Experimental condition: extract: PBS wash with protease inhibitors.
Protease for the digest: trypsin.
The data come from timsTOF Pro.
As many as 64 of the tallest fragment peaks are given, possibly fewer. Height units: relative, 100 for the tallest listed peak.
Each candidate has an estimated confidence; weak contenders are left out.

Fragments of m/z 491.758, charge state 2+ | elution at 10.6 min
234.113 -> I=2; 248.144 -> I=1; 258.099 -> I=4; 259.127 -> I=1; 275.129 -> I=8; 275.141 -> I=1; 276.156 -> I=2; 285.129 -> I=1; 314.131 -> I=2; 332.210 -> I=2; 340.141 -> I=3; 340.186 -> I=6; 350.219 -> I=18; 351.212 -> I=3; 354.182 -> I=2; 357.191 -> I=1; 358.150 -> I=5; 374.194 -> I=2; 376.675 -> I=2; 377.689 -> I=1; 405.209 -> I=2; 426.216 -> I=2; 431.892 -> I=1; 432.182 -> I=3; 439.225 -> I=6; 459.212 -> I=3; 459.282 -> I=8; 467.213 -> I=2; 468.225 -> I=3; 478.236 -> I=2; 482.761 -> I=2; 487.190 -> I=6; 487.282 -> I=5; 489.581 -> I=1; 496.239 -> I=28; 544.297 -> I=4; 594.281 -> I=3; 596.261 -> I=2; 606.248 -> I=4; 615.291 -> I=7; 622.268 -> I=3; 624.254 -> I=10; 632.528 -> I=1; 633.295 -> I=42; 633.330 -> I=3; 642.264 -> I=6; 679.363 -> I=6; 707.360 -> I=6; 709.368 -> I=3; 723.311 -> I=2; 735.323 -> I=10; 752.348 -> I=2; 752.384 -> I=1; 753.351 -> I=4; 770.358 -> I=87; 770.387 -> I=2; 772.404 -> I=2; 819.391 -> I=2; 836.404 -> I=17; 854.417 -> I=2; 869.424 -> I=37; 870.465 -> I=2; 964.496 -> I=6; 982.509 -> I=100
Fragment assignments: 276.16 y2 +EK, 439.23 y3 +Y, 496.24 y4 +G, 633.30 y5 +H, 770.36 y6 +H, 869.42 y7 +V, 350.22 b3 +IVH, 487.28 b4 +H, 544.30 b5 +G, 707.36 b6 +Y, 354.18 b6++, 836.40 b7 +E, 259.13 y2-NH3, 478.24 y4-H2O, 615.29 y5-H2O, 752.35 y6-H2O, 376.68 y6-H2O++, 426.22 y7-H2O++, 332.21 b3-H2O, 459.28 a4, 679.36 a6, 482.76 parent-H2O++, 982.51 parent, 358.15 HGY internal, 374.19 VHH internal, 487.19 HGYE internal
Putative IDs: {"IVHHGYEK": "confident, 99%"}
Modified residues: none | Explained intensity: 77% | Backbone bonds with an ion: 7 of 7 | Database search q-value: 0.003 | Cleavage: one end was not made by the enzyme